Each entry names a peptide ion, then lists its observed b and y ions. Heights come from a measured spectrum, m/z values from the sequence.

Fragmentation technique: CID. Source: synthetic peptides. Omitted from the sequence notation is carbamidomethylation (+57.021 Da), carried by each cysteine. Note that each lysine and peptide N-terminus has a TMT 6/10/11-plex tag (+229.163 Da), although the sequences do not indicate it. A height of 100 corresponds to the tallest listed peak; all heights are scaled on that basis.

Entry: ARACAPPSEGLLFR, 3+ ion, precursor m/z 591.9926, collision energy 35
• 670.353	100 b11^2
• 508.282	79 y9^2
• 726.895	78 b12^2
• 737.385	49 y13^2
• 605.377	36 y5
• 918.504	34 y8
• 1015.557	31 y9
• 613.811	30 b10^2
• 428.737	26 b6^2
• 800.429	23 b13^2
• 585.300	22 b9^2
• 380.210	18 b5^2
• 759.413	17 b5
• 344.692	16 b4^2
• 520.779	16 b8^2
• 821.452	13 y7
• 459.756	10 y8^2
• 477.263	10 b7^2
• 229.158	8 b2^2
• 734.420	8 y6
• 322.187	5 y2
• 435.271	5 y3
• 175.119	4 y1
• 528.346	4 b3
• 548.355	4 y4
• 688.376	4 b4
• 301.207	3 b1
• 1086.594	3 y10
• 264.676	1 b3^2
• 411.229	1 y7^2
• 457.308	1 b2
• 856.466	1 b6
• 1226.615	1 b10
• 1317.662	1 y12

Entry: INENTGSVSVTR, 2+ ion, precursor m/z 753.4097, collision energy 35
• 1163.565	100 y11
• 920.480	56 y9
• 586.340	45 b3
• 343.254	34 b1
• 700.383	30 b4
• 1044.552	29 b8
• 1331.700	28 b11
• 705.389	25 y7
• 806.437	23 y8
• 945.484	22 b7
• 457.297	20 b2
• 1049.522	19 y10
• 1131.584	18 b9
• 801.430	17 b5
• 1230.653	14 b10
• 462.267	13 y4
• 858.452	13 b6
• 561.336	6 y5
• 648.367	6 y6
• 276.167	4 y2
• 375.235	3 y3

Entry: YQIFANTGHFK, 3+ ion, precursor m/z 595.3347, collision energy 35
• 523.344	100 y2
• 631.330	52 b9^2
• 376.276	48 y1
• 330.705	29 y3^2
• 717.424	24 y4
• 1124.594	23 b8
• 660.403	22 y3
• 704.864	20 b10^2
• 852.482	19 b5
• 634.376	18 b3
• 409.740	16 y5^2
• 781.445	16 b4
• 359.216	12 y4^2
• 466.761	12 y6^2
• 966.525	12 b6
• 575.814	10 y8^2
• 502.280	9 y7^2
• 1067.572	9 b7
• 521.292	8 b2
• 696.385	8 y10^2
• 632.356	7 y9^2
• 818.472	7 y5
• 393.234	4 b1
• 932.515	2 y6
• 1003.552	2 y7

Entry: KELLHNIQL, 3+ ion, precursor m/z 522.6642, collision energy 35
• 653.916	100 b7^2
• 597.374	33 b6^2
• 540.352	16 b5^2
• 260.160	11 y2
• 717.945	9 b8^2
• 471.823	4 b4^2